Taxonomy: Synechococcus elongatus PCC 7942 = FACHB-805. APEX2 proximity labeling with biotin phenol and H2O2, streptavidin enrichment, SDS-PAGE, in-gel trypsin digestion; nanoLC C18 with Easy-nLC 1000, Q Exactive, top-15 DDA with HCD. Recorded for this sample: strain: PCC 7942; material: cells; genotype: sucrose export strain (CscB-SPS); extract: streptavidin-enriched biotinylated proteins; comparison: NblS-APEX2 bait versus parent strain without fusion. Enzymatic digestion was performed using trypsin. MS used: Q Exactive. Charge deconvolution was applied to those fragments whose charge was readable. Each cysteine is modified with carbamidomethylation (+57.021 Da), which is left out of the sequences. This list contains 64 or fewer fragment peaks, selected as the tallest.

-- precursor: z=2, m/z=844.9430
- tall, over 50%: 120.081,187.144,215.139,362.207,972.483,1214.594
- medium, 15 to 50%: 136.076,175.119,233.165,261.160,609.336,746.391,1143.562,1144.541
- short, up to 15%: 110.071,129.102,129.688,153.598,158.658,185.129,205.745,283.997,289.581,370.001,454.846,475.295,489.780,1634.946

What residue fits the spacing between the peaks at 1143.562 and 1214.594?
The step is 71.032; alanine (A) has residue mass 71.037 and matches it.

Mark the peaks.
175.119: y1
609.336: y5
746.391: y6
972.483: y8
1143.562: y10
1214.594: y11
215.139: b2
362.207: b3
475.295: b4
187.144: a2
185.129: internal-IA
233.165: internal-LF-CO
261.160: internal-LF
110.071: imm. H
120.081: imm. F

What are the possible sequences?
TLFIAGNPEHSSFIR
Confidence: 99%
Close rivals: n/a

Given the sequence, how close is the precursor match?
Computed m/z 844.9414, giving +1.9 ppm error.

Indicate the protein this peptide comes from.
Asparaginase (Synpcc7942_0166, Q31RX1), residues 39 to 53.

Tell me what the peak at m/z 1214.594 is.
Peak at m/z 1214.594, assigned y11: the last 11 residues (AGNPEHSSFIR), charge 1+.